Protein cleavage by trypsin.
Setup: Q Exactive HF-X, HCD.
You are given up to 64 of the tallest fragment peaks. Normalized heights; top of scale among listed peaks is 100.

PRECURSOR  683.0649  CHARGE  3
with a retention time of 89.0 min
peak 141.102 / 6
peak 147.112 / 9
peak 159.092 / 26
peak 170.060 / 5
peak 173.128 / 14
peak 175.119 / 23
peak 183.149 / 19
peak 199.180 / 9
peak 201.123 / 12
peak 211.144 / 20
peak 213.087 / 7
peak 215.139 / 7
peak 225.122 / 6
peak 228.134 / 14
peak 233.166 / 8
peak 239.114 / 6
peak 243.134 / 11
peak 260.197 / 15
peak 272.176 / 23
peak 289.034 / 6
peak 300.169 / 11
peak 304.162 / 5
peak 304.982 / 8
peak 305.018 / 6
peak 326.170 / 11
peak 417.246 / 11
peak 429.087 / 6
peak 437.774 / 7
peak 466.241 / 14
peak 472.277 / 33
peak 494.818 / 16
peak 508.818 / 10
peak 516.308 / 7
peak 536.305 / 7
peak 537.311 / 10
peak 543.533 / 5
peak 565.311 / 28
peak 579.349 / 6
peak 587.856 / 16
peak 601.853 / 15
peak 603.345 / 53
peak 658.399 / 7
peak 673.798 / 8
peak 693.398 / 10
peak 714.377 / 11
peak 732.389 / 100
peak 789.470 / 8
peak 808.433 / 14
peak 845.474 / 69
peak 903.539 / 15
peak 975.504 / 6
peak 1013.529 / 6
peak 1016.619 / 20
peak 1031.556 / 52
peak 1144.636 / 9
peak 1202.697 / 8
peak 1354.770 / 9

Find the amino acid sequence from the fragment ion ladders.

Precursor (3+) at m/z 683.0649: neutral mass 2046.173 Da.

y series read C-terminus first; origin at water plus a proton (19.018):
y1 175.119: +156.101 = R
y2 304.162: +129.043 = E
y3 417.246: +113.084 = L/I
y4 516.308: +99.062 = V
y5 603.345: +87.037 = S
y6 732.389: +129.044 = E
y7 845.474: +113.085 = L/I
y8 1031.556: +186.082 = W
y9 1144.636: +113.080 = L/I
y11 1354.770: +210.134 = tentatively L/I + P, order unknown
From: last y ion; to: whole peptide (MH+); difference: 692.41 = a gap (residues unknown)

b series, N-terminal end first, starting from the mass of a proton (1.007):
b2 228.134: +227.127 = tentatively A + R, or L/I + N, or Q + V, order unknown
b4 466.241: +238.107 = tentatively H + T, order unknown
b5 565.311: +99.070 = V
b6 693.398: +128.087 = K
b8 903.539: +210.141 = tentatively L/I + P, order unknown
b9 1016.619: +113.080 = L/I
b10 1202.697: +186.078 = W

Combined: [gap 227.127][gap 238.107]VK[gap 210.141]LWLESVLER. These steps give only the mass of each gap. L = Leu or Ile.

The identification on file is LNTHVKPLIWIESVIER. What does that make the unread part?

227.127: LN, 227.127 by calculation
238.107: TH, 238.107 by calculation
210.141: PL, 210.137 by calculation
Calculated mass 2046.163 Da; observed 2046.173 Da.

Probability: 0.99
Fragment matches: 159.092 Imm-W; 175.119 y1; 183.149 internal PL-CO; 211.144 internal PL; 215.139 internal IE-CO; 225.122 internal IE-H2O; 228.134 b2; 239.114 internal TH; 243.134 internal IE; 272.176 internal IW-CO; 300.169 internal IW; 304.162 y2; 417.246 y3; 466.241 b4; 508.818 b9++; 516.308 y4; 537.311 a5; 565.311 b5; 601.853 b10++; 603.345 y5; 658.399 b11++; 693.398 b6; 714.377 y6-H2O; 732.389 y6; 845.474 y7; 903.539 b8; 1013.529 y8-H2O; 1016.619 b9; 1031.556 y8; 1144.636 y9; 1202.697 b10; 1354.770 y11